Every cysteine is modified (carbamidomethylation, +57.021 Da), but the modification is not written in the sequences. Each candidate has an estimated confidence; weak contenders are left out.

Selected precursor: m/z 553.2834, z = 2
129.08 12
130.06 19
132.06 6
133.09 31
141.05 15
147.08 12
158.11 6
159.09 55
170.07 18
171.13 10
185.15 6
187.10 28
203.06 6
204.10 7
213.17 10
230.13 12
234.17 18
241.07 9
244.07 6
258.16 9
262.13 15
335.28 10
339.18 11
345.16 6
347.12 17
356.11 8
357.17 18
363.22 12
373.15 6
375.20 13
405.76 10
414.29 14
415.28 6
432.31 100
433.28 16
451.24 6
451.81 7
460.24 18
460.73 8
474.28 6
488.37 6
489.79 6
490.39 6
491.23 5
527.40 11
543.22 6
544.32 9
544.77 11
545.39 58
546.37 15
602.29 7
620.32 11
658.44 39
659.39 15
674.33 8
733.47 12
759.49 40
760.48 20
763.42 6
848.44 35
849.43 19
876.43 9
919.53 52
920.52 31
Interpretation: GECTILPTSK
Probability: 99%
Close rivals: n/a
Intensity explained: 58%; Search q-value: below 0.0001; Organism: Nitrosopumilus maritimus; Precursor neutral mass: 1104.552 Da
Fragment annotation:
129.08 12 y1-H2O
130.06 19 unknown
132.06 6 unknown
133.09 31 unknown
141.05 15 unknown
147.08 12 y1
158.11 6 unknown
159.09 55 a2
170.07 18 unknown
171.13 10 unknown
185.15 6 unknown
187.10 28 b2
203.06 6 unknown
204.10 7 unknown
213.17 10 unknown
230.13 12 unknown
234.17 18 y2
241.07 9 unknown
244.07 6 unknown
258.16 9 unknown
262.13 15 unknown
335.28 10 y3
339.18 11 unknown
345.16 6 unknown
347.12 17 b3
356.11 8 unknown
357.17 18 unknown
363.22 12 unknown
373.15 6 unknown
375.20 13 unknown
405.76 10 unknown
414.29 14 y4-H2O
415.28 6 unknown
432.31 100 y4
433.28 16 y4 13C
451.24 6 y8-H2O^2
451.81 7 unknown
460.24 18 y8^2
460.73 8 unknown
474.28 6 unknown
488.37 6 unknown
489.79 6 unknown
490.39 6 unknown
491.23 5 unknown
527.40 11 unknown
543.22 6 b5-H2O
544.32 9 prec-H2O^2
544.77 11 unknown
545.39 58 y5
546.37 15 y5 13C
602.29 7 unknown
620.32 11 unknown
658.44 39 y6
659.39 15 y6 13C
674.33 8 b6
733.47 12 unknown
759.49 40 y7
760.48 20 y7 13C
763.42 6 unknown
848.44 35 unknown
849.43 19 unknown
876.43 9 unknown
919.53 52 y8
920.52 31 y8 13C

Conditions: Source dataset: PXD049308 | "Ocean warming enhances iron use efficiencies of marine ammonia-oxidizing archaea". The biological material was derived from Nitrosopumilus maritimus SCM1. Conditions of this sample: strain: SCM1; material: whole cells; medium: trace metal clean medium with 1 mM ammonia. For digestion, trypsin was used. The measurements were made on Orbitrap Fusion. Low-resolution MS/MS; allow 0.5 m/z on fragment masses.